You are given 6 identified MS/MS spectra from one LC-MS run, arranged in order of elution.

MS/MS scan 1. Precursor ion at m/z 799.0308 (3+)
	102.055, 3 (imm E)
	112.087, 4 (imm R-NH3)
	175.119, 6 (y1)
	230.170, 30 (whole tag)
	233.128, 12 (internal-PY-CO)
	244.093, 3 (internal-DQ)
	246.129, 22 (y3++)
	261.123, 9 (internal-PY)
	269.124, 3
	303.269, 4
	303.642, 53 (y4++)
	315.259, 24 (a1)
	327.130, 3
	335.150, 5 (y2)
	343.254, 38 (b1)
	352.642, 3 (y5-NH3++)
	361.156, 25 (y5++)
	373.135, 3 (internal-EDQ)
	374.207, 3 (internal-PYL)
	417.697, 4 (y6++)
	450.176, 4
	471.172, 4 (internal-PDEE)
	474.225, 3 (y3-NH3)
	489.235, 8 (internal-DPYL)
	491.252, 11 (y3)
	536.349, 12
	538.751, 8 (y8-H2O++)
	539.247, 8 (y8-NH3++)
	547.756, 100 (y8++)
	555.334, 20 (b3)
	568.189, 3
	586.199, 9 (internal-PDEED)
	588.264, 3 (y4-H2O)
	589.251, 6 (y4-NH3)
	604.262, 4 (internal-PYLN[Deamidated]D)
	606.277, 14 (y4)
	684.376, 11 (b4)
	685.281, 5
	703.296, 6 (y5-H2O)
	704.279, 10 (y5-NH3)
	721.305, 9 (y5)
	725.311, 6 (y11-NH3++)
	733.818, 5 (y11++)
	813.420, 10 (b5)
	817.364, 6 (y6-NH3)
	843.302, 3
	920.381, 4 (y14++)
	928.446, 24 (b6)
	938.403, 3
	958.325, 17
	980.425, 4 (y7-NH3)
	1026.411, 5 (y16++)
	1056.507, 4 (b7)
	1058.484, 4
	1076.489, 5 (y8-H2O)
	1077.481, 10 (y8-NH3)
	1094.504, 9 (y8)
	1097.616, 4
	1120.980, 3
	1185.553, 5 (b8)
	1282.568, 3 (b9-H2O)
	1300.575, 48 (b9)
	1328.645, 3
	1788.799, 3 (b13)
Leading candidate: [TMT6plex]-IPDEEDQEDPYLN[Deamidated]DRC[Carbamidomethyl]R at M+1, 90%
Mods: a TMT 6/10/11-plex tag on the N-terminus, deamidation on N13 and carbamidomethylation on C16 | Calculated monoisotopic mass: 2393.0644 Da | Bonds covered: 14 of 16 | Protein: Fibulin-1 (Fbln1, Q08879) | Species: Mus musculus

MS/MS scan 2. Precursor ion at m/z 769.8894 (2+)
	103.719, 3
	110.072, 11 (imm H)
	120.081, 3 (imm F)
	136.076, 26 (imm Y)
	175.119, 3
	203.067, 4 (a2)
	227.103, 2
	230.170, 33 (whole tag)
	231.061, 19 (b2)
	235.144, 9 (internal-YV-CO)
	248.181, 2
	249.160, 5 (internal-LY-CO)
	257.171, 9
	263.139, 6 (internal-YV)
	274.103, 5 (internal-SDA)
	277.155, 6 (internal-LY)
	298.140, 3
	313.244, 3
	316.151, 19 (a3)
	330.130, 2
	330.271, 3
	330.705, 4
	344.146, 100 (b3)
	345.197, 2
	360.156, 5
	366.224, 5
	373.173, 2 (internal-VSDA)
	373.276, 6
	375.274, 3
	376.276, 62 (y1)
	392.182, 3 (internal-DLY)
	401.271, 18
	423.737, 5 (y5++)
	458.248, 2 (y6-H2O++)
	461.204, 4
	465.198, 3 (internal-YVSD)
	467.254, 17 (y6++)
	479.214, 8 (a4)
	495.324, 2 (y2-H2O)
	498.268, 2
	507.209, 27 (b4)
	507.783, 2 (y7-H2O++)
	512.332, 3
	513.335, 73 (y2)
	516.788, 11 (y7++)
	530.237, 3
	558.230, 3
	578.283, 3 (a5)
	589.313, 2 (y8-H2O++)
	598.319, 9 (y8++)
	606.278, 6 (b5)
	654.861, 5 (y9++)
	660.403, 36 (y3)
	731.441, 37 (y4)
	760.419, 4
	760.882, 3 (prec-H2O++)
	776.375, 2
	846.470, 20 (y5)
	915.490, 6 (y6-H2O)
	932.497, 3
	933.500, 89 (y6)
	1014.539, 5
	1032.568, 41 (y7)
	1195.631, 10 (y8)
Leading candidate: DDLYVSDAFHK[TMT6plex], 99%
Mods: a TMT 6/10/11-plex tag on K11 | Calculated monoisotopic mass: 1537.7616 Da | Bonds covered: 9 of 10 | Protein: Antithrombin-III (Serpinc1, P32261) | Species: Mus musculus

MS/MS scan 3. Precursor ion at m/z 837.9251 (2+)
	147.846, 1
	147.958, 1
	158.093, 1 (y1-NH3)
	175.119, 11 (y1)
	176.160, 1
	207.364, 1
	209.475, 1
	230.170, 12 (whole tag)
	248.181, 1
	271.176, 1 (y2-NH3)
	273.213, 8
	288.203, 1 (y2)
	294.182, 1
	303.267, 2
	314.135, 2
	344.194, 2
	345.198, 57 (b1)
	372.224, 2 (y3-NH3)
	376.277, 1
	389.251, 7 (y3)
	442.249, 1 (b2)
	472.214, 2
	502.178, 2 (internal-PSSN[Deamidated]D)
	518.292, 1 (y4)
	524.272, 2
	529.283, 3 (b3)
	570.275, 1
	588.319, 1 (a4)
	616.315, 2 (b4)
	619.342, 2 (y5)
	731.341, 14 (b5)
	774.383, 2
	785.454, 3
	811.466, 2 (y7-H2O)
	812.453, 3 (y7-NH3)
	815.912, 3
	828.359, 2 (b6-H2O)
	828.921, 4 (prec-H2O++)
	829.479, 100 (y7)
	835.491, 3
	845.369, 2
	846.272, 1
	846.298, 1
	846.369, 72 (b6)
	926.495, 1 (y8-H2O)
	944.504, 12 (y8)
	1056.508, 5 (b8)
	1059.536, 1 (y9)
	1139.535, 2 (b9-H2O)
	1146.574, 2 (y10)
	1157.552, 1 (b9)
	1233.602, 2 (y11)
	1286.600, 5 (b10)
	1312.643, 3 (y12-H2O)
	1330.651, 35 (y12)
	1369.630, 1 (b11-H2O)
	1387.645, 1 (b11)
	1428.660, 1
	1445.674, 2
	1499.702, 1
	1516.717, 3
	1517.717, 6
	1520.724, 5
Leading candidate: [TMT6plex]-DPSSN[Deamidated]DPLTETIR, 99%
Mods: a TMT 6/10/11-plex tag on the N-terminus and deamidation on N5 | Calculated monoisotopic mass: 1673.8311 Da | Bonds covered: 11 of 12 | Protein: Murinoglobulin-1 (Mug1, P28665) | Species: Mus musculus

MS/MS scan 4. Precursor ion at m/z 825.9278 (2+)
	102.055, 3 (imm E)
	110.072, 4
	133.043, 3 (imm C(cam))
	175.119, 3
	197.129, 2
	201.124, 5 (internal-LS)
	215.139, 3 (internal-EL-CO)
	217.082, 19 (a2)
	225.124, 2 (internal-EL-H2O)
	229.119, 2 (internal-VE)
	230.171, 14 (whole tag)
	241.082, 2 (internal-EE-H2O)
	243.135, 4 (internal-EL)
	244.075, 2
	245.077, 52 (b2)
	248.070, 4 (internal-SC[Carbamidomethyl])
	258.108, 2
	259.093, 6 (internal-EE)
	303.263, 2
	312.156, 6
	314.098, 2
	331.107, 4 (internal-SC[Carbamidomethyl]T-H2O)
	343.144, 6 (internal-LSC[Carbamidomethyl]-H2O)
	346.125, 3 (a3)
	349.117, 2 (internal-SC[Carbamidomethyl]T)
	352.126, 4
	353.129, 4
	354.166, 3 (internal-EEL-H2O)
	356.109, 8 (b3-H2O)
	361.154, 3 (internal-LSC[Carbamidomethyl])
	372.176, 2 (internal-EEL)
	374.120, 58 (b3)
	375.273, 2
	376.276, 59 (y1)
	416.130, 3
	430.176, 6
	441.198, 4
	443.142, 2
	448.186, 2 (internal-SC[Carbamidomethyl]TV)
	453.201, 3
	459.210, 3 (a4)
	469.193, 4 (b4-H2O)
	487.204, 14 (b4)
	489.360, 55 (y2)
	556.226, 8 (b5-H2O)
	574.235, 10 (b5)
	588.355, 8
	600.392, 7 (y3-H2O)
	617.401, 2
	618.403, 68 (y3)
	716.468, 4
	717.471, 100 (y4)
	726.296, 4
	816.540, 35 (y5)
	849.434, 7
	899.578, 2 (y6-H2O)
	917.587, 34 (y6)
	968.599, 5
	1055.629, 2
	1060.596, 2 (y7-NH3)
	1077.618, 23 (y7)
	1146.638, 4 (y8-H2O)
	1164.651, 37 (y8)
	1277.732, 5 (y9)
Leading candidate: DEELSC[Carbamidomethyl]TVVELK[TMT6plex], 99%
Mods: carbamidomethylation on C6 and a TMT 6/10/11-plex tag on K12 | Calculated monoisotopic mass: 1649.8385 Da | Bonds covered: 10 of 11

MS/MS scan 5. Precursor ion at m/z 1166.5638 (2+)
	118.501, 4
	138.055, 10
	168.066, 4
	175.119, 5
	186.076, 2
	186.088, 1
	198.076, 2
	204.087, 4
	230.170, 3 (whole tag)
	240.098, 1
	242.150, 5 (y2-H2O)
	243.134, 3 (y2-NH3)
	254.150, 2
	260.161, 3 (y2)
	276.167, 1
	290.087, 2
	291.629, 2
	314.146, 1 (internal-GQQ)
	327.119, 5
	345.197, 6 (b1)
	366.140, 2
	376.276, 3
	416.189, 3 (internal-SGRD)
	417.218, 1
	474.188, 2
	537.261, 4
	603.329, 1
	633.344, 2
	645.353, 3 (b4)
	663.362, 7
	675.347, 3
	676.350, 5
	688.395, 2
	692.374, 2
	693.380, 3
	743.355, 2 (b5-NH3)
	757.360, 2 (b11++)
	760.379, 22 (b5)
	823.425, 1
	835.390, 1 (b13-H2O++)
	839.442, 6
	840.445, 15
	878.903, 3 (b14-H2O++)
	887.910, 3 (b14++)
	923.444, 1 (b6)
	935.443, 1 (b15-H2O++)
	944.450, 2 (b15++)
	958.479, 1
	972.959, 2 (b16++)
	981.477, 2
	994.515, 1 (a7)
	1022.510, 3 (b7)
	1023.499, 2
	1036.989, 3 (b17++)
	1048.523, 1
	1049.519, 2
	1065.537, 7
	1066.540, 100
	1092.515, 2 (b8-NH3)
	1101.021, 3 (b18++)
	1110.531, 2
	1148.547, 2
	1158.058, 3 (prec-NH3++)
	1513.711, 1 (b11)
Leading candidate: [TMT6plex]-DSGRDYVSQFESSSLGQQL, 99%
Mods: a TMT 6/10/11-plex tag on the N-terminus | Calculated monoisotopic mass: 2331.1182 Da | Bonds covered: 11 of 18 | Protein: Apolipoprotein A-I (Apoa1, Q00623) | Species: Mus musculus

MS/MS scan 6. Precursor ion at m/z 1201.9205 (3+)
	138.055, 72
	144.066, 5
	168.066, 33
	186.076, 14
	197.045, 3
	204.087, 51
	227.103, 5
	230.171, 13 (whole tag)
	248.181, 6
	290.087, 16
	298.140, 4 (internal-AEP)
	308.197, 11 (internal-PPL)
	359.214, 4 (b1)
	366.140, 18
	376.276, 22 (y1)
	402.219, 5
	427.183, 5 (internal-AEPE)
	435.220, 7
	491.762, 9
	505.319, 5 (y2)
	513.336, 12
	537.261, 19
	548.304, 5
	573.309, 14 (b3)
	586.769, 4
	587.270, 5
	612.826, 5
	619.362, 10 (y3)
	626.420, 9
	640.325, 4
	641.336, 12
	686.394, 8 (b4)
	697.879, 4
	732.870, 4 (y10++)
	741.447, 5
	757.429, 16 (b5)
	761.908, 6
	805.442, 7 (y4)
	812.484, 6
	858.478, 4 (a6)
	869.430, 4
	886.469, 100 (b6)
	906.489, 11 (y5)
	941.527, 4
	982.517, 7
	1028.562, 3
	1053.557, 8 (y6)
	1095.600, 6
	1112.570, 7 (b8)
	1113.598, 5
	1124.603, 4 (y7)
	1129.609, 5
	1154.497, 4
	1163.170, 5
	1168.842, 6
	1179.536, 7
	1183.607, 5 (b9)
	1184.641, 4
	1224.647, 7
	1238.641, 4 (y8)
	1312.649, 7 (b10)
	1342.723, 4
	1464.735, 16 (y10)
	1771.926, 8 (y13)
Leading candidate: [TMT6plex]-EVDLAEPEAESGC[Carbamidomethyl]SQPPLPENAFTWNEK[TMT6plex] at M+1, 98%
Mods: a TMT 6/10/11-plex tag on the N-terminus, carbamidomethylation on C13 and a TMT 6/10/11-plex tag on K28 | Calculated monoisotopic mass: 3601.7288 Da | Bonds covered: 18 of 27 | Protein: Complement component C6 (C6, E9Q6D8) | Species: Mus musculus

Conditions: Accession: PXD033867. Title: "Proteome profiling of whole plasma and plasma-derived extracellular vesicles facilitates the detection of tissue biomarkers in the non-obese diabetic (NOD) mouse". Sample source (organism): Mus musculus. Recorded for this sample: strain: NOD; fraction: HiRIEF fraction 02. Peptides were generated by digestion with trypsin. Instrument = Q Exactive HF; fragmentation = HCD.